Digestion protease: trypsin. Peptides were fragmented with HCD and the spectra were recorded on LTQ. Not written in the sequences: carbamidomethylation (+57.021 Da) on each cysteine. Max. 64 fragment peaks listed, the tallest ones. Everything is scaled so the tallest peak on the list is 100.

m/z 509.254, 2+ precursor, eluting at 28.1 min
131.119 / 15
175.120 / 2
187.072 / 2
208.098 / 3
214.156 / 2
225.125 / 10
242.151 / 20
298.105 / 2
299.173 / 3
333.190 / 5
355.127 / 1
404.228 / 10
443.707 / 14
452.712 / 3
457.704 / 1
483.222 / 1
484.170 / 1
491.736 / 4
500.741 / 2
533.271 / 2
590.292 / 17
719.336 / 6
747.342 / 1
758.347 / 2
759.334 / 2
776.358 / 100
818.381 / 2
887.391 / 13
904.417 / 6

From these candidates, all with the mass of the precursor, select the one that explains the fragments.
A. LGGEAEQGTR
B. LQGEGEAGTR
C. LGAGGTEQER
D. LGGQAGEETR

Select B (LQGEGEAGTR). Number of matched b and y ions: 5 for A, 11 for B, 7 for C and 3 for D.

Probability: 99%
Interpreted peaks: y1+ (175.120), GE internal (187.072), a2+ (214.156), b2-NH3+ (225.125), b2+ (242.151), b3+ (299.173), y3+ (333.190), y4+ (404.228), y9-H2O++ (443.707), y9++ (452.712), prec-NH3++ (500.741), y5+ (533.271), y6+ (590.292), y7+ (719.336), y8-H2O+ (758.347), y8-NH3+ (759.334), y8+ (776.358), y9-NH3+ (887.391), y9+ (904.417)